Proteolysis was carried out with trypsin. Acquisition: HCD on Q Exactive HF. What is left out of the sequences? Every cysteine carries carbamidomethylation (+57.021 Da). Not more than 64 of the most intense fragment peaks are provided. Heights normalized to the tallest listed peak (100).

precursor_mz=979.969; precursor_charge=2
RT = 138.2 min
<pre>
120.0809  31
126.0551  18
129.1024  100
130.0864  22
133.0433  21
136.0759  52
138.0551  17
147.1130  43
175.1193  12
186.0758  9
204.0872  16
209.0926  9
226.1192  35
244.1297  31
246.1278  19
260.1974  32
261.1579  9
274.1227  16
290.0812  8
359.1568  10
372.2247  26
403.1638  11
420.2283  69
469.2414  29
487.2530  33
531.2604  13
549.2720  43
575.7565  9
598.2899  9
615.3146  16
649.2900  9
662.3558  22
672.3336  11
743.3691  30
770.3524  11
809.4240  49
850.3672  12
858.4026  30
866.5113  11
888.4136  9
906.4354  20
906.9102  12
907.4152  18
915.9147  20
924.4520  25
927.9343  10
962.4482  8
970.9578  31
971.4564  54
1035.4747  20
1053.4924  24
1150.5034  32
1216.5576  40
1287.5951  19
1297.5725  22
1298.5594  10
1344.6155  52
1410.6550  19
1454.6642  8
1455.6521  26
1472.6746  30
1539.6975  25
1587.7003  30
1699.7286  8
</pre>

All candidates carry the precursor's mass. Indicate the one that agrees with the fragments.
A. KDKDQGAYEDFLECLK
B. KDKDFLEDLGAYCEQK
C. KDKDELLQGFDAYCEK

A. For the b and y ions, the match counts are 33 for A, 9 for B and 9 for C.

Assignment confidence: 0.99
Matched peaks:
  120.0809 F immonium
  129.1024 y1-H2O
  130.0864 y1-NH3
  133.0433 C(cam) immonium
  136.0759 Y immonium
  147.1130 y1
  226.1192 b2-H2O
  244.1297 b2
  246.1278 CL-CO internal
  260.1974 y2
  261.1579 FL internal
  274.1227 CL internal
  290.0812 EC internal
  359.1568 DKD internal
  372.2247 b3
  403.1638 LEC internal
  420.2283 y3
  469.2414 b4-H2O
  487.2530 b4
  531.2604 y4-H2O
  549.2720 y4
  575.7565 b10++
  598.2899 b5-NH3
  615.3146 b5
  649.2900 b11++
  662.3558 y5
  672.3336 b6
  743.3691 b7
  770.3524 b13++
  809.4240 y6
  850.3672 b14++
  858.4026 y14++
  906.4354 b8
  906.9102 b15++
  907.4152 b15++ isotope
  915.9147 y15++
  924.4520 y7
  970.9578 parent-H2O++
  971.4564 parent-NH3++
  1035.4747 b9
  1053.4924 y8
  1150.5034 b10
  1216.5576 y9
  1287.5951 y10
  1297.5725 b11
  1344.6155 y11
  1410.6550 b12
  1454.6642 y12-H2O
  1455.6521 y12-NH3
  1472.6746 y12
  1539.6975 b13
  1587.7003 y13
  1699.7286 b14